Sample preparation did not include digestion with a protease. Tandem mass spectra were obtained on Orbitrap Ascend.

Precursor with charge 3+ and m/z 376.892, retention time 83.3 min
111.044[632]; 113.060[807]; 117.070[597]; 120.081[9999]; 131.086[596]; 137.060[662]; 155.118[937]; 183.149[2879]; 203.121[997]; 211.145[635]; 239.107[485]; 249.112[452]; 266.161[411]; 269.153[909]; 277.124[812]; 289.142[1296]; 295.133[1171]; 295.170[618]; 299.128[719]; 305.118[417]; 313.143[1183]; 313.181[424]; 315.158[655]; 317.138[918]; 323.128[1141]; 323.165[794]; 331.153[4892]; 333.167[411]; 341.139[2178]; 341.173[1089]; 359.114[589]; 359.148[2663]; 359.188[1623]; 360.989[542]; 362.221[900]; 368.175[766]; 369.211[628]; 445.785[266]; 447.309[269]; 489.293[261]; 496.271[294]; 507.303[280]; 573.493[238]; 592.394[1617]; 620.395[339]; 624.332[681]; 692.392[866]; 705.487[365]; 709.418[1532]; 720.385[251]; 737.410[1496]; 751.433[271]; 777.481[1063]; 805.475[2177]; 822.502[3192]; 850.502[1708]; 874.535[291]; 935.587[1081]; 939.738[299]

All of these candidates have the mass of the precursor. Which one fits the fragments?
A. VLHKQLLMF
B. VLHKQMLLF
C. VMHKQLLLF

Pick C, VMHKQLLLF. b and y ions with a match: 0 for A, 3 for B and 6 for C.

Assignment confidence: 95%
Ions assigned: b3 at 368.175; b4 at 496.271; b5 at 624.332; b6 at 737.410; b6²⁺ at 369.211; b7 at 850.502; b6-NH3 at 720.385; a2 at 203.121; a6 at 709.418; a7 at 822.502; HKQL internal at 507.303; imm F at 120.081